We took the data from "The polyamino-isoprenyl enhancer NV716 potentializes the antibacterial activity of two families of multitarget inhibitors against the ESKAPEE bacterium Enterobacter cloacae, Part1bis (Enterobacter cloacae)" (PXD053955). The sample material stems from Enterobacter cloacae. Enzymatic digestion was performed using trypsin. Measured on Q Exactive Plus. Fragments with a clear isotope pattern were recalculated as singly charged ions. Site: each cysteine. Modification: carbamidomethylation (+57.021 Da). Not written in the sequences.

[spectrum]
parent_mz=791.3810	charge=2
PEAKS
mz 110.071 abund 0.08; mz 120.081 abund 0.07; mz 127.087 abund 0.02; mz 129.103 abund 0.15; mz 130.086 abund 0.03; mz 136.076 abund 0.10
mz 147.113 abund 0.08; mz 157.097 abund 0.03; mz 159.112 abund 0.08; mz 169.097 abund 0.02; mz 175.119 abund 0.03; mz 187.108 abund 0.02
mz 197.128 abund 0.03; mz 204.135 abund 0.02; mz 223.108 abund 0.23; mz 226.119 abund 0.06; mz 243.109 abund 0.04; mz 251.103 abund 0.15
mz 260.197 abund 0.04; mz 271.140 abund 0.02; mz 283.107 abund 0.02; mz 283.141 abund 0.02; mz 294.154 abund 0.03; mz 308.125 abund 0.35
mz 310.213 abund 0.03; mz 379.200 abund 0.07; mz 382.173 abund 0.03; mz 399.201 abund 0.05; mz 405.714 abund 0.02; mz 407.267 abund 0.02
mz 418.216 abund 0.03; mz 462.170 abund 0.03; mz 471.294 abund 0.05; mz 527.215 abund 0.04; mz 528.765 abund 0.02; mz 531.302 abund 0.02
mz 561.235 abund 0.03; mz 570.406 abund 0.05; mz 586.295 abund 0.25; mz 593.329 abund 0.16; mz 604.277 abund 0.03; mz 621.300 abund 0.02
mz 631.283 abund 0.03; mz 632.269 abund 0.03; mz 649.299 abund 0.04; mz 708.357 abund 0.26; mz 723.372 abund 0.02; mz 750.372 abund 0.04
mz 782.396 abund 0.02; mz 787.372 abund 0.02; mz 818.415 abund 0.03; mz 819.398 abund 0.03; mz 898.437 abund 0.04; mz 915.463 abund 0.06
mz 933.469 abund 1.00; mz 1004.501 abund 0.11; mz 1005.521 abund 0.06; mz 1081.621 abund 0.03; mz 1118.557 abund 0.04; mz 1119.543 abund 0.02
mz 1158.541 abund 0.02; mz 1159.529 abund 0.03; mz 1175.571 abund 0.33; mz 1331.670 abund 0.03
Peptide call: SYGVGNAPQN[Deamidated]GEFLK [confident, 99%]
PTMs: deamidation on N10
Precursor mass error: +0.2 ppm
Explained intensity: 73%
Precursor neutral mass: 1580.747 Da
Fragment ions: 120.081 immonium F; 129.103 y1-18; 130.086 y1-17; 136.076 immonium Y; 147.113 y1; 157.097 int(GV); 169.097 int(AP); 223.108 a2; 226.119 int(PQ); 243.109 int(GNA); 251.103 b2; 260.197 y2; 271.140 int(VGN); 283.141 int(NAP); 308.125 b3; 407.267 y3; 561.235 b6-17; 593.329 y5; 621.300 a7; 631.283 b7-18; 632.269 b7-17; 649.299 b7; 708.357 y6; 818.415 y7-18; 819.398 y7-17; 915.463 y8-18; 933.469 y8; 1004.501 y9; 1118.557 y10; 1158.541 y11-17; 1175.571 y11; 1331.670 y13